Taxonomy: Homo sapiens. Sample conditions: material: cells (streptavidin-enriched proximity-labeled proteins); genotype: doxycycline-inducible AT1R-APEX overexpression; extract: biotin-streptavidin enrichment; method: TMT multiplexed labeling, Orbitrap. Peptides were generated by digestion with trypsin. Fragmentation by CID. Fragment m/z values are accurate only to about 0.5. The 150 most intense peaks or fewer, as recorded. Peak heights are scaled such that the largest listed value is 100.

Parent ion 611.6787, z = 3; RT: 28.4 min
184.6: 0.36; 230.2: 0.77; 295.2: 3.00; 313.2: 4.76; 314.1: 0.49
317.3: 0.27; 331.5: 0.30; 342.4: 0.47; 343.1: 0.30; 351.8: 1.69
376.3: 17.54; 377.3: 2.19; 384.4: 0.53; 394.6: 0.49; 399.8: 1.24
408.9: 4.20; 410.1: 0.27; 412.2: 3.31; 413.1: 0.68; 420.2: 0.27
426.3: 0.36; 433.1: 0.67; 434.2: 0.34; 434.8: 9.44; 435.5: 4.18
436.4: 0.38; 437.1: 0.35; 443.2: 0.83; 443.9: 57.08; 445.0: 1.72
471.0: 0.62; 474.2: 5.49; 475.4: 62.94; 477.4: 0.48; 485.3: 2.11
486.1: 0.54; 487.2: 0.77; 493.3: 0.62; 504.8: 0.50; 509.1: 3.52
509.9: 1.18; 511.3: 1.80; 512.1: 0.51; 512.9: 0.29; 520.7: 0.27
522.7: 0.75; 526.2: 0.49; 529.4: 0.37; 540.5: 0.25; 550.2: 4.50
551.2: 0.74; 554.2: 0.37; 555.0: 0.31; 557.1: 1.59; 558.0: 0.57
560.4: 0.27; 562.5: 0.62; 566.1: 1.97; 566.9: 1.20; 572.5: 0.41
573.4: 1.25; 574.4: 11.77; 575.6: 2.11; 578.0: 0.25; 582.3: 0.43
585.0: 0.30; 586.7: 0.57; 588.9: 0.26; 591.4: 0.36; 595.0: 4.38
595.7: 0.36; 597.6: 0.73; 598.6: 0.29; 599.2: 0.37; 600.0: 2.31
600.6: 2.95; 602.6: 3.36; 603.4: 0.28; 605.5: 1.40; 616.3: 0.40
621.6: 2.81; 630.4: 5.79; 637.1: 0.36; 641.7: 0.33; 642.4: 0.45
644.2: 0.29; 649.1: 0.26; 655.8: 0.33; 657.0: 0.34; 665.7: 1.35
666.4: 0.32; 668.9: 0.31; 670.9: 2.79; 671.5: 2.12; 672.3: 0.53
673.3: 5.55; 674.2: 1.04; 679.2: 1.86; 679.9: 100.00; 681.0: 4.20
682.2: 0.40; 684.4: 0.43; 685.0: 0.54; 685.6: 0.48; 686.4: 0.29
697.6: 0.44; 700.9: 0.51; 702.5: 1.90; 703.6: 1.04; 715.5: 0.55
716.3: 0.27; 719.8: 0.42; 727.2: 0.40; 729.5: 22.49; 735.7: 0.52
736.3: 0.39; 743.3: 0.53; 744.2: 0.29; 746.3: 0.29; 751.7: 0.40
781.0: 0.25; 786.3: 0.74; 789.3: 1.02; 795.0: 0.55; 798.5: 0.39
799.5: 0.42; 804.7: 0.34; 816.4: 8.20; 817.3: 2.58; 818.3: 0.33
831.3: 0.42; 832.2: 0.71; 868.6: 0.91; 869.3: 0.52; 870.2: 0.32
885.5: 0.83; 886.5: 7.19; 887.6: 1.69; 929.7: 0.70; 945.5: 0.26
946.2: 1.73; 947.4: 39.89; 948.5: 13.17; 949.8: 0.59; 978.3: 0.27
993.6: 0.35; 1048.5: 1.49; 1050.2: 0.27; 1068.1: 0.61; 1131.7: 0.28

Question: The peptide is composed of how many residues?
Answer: It contains 12 residues.

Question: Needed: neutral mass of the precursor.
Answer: Computed: 1832.014 Da. Method: (m/z − 1.00728) × 3.

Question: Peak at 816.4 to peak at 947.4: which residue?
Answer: The peaks are 131.0 apart, matching methionine (M) with residue mass 131.0.

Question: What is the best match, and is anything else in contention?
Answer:
1) [TMT6plex]-QEESLMPSQVVK[TMT6plex]: high, 99%

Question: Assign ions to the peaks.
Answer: y1 376.3, y1+i 377.3, y6-H2O²⁺ 434.8, y6²⁺ 443.9, b6²⁺ 474.2, y2 475.4, y7²⁺ 509.1, y3 574.4, b9²⁺ 630.4, b10-H2O²⁺ 670.9, b10²⁺ 679.9, b11²⁺ or y11-H2O²⁺ 729.5, b5 816.4, b5+i 817.3, y6 886.5, y6+i 887.6, b6 947.4, b6+i 948.5

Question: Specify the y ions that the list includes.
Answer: y1, y2, y3, y6 and y7.